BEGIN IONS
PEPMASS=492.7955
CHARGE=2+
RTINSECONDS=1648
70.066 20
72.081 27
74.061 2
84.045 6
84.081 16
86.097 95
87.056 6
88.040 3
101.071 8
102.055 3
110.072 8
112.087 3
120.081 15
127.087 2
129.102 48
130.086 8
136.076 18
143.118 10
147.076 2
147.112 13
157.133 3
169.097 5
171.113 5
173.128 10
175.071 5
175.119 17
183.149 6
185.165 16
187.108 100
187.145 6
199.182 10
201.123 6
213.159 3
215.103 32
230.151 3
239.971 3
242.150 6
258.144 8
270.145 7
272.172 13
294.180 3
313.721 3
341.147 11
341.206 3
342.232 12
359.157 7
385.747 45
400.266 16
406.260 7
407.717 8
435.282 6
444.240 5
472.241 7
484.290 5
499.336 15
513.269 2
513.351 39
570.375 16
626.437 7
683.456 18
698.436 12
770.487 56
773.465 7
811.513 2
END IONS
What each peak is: 175.119 y1 +R | 272.172 y2 +P | 400.266 y3 +K | 513.351 y4 +I | 626.437 y5 +I | 313.721 y5++ | 683.456 y6 +G | 342.232 y6++ | 770.487 y7 +S | 385.747 y7++ | 435.282 y8++ +V | 215.103 b2 +DV | 359.157 b4 +SG | 472.241 b5 +I | 341.147 b4-H2O | 88.040 a1 | 187.108 a2 | 143.118 int GI-CO | 171.113 int GI | 258.144 int SGI | 70.066 Imm-P | 72.081 Imm-V | 84.081 Imm-K-NH3 | 86.097 Imm-L/I | 112.087 Imm-R-NH3
Top candidate: DVSGIIKPR (0.99)
Modified residues: none; Explained intensity: 65%; Cleavages seen: 8 of 8; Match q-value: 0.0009; Observed mass: 983.576 Da; Residues the ladder does not order: none

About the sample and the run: Proteins were digested with trypsin. Data acquired on Q Exactive HF.